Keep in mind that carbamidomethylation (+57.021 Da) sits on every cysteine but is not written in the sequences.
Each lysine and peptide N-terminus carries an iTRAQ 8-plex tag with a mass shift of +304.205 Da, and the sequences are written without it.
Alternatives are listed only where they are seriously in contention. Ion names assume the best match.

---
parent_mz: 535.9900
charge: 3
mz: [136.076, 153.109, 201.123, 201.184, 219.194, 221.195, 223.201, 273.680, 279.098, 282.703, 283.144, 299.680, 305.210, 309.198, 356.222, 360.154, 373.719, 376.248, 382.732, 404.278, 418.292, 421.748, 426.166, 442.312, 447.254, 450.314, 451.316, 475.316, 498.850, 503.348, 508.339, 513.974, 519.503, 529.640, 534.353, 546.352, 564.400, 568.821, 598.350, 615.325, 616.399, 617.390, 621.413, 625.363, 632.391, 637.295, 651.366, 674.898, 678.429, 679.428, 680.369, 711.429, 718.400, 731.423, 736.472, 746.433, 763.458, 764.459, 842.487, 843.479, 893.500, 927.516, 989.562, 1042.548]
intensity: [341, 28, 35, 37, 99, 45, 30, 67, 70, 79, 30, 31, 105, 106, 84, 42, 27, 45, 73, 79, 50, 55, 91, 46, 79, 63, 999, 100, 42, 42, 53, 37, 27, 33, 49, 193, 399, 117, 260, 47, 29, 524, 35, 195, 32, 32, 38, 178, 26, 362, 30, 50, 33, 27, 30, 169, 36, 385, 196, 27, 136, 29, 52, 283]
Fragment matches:
mz,ion
451.32,y1 +K
564.40,y2 +I
282.70,y2 2+
679.43,y3 +D
842.49,y4 +Y
421.75,y4 2+
989.56,y5 +F
376.25,b1 +A
475.32,b2 +V
546.35,b3 +A
617.39,b4 +A
764.46,b5 +F
927.52,b6 +Y
1042.55,b7 +D
279.10,int YD
426.17,int FYD
136.08,Y immonium
305.21,intact tag
Peptide: AVAAFYDIK
Certainty: 99%
Mods: only the fixed ones | Mass error: +5.9 ppm | Share of listed intensity explained: 60% | Bond coverage: 8 of 8 | From protein: Peptidase M50 domain-containing protein (PHATRDRAFT_44486, B7FUA2) | Protein positions: 606-614 | Species: Phaeodactylum tricornutum | Observed mass: 1604.948 Da | Residues whose order the peaks leave open: none

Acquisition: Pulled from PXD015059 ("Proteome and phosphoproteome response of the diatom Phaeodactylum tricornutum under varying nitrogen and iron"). The sample under study is from Phaeodactylum tricornutum. Experimental condition: material: cells. The protease used was trypsin. Recorded on LTQ Orbitrap Velos.